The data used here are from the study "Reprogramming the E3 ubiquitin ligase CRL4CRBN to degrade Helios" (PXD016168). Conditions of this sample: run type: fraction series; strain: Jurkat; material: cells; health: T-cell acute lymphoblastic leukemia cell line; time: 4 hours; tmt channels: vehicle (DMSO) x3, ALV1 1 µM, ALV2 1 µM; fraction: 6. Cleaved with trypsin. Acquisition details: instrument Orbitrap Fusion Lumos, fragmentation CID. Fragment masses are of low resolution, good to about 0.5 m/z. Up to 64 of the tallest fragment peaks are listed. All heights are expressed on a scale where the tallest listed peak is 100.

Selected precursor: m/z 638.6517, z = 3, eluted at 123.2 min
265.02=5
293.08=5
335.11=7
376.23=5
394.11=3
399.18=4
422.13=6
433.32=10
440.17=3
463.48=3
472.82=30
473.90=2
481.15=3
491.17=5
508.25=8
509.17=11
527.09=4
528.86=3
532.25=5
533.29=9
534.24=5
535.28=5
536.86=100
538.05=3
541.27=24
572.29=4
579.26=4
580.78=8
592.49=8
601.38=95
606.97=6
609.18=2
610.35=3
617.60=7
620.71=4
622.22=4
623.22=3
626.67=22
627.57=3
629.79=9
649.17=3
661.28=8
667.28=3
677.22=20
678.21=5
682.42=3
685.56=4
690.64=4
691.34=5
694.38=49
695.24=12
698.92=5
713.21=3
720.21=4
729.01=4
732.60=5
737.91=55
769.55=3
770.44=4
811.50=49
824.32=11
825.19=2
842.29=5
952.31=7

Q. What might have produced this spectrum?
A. {"EYFSWEGAFQHVGK[TMT6plex]": "very strong, 99%"}

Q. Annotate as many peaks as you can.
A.
* 293.08 = b2+
* 376.23 = y1+
* 433.32 = y2+
* 440.17 = b3+
* 472.82 = y6++
* 508.25 = y7++
* 509.17 = b4-H2O+
* 527.09 = b4+
* 532.25 = y3+
* 536.86 = y8++
* 541.27 = y12+++
* 592.49 = y9-H2O++
* 601.38 = y9++
* 694.38 = y10++
* 713.21 = b5+
* 737.91 = y11++
* 811.50 = y12++
* 824.32 = b6-H2O+
* 825.19 = b6-H2O+ 13C
* 842.29 = b6+

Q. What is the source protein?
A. Elongation factor 1-gamma (EEF1G, P26641), residues 415 to 428.

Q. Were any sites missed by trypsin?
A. Zero.

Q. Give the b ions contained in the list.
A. b2, b3, b4, b5 and b6.